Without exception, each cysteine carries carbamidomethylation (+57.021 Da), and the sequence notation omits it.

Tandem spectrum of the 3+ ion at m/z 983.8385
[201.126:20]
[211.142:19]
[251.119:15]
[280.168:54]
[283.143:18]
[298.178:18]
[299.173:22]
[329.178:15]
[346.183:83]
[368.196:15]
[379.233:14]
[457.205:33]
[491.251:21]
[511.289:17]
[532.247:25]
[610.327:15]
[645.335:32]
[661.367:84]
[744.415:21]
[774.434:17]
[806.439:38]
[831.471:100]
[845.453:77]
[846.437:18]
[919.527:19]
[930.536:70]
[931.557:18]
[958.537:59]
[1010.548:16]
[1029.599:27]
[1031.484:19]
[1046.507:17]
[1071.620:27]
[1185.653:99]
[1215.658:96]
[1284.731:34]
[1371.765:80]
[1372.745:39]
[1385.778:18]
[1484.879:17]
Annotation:
y(5) 491.251
y(7) 661.367
y(8) 774.434
y(9) 831.471
y(10) 930.536
y(11) 1029.599
y(13) 1215.658
y(15) 1385.778
int GLSA 329.178
int PPFD 457.205
Interpretation: YDPTVKPPFDAGFEGIGEVVGLGLSASAR
Assignment confidence: 90%
Share of listed intensity explained: 33%
Bonds covered: 8 of 28
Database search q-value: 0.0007
Protein: 15-oxoprostaglandin 13-reductase (LOC110518336, A0A060XXQ6)
Protein positions: 111-139
Species: Oncorhynchus mykiss
Precursor neutral mass: 2948.494 Da

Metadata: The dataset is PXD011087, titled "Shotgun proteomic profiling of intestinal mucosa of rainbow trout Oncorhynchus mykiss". In terms of species, the sample is from Oncorhynchus mykiss. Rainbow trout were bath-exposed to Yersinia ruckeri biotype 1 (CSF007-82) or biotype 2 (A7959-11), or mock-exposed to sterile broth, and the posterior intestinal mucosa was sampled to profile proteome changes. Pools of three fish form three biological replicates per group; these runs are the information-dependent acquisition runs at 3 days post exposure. Sample details: material: posterior intestinal mucosa; treatment: Yersinia ruckeri biotype 2 (A7959-11) bath exposure; time: 3 days post exposure; extract: FASP tryptic digest. Proteins were cut into peptides with trypsin. Tandem mass spectra were obtained on TripleTOF 5600.